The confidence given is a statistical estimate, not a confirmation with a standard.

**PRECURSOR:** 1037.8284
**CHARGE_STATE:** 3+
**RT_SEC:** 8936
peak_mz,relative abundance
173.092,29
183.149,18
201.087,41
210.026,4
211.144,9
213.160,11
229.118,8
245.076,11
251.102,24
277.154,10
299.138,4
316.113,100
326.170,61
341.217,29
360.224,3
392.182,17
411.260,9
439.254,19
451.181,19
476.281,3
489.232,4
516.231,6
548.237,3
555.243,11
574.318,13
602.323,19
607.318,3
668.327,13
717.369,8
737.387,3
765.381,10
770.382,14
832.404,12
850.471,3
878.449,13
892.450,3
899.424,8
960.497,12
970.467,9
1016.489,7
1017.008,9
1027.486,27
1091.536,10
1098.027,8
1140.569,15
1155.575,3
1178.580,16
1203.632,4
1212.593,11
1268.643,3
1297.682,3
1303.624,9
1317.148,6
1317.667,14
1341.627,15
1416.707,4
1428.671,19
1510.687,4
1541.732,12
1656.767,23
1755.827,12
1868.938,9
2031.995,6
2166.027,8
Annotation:
173.09,a2
183.15,internal PI-CO
201.09,b2
211.14,internal PI
213.16,internal LV
229.12,internal ID
245.08,internal ED
251.10,internal SY
277.15,internal LY
316.11,b3
326.17,internal PID
360.22,y3
392.18,internal DLY
439.25,internal PIDL
489.23,internal DYPI
555.24,internal DLYY
717.37,y6
765.38,internal PIDLYY
832.40,y7
899.42,b8-H2O
960.50,y8
1016.49,y17++
1091.54,y9
1098.03,y18++
1178.58,y10
1268.64,y21++
1303.62,b22-NH3++
1317.15,y22++
1341.63,y11
1428.67,y12
1541.73,y13
1656.77,y14
1755.83,y15
1868.94,y16
2032.00,y17
Top candidate: AEDYPIDLYYLVDLSYSMKDDLENVK
Assignment confidence: firm
Modified residues: none | Intensity explained: 68% | Backbone bonds with an ion: 18 of 25 | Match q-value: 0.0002 | Source protein: Integrin beta (ITB1, C0HBK5) | Residues: 149-174 | Specificity: one end was not made by the enzyme

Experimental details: Sample species: Salmo salar. Proteins were cut into peptides with trypsin. Source instrument: Q Exactive.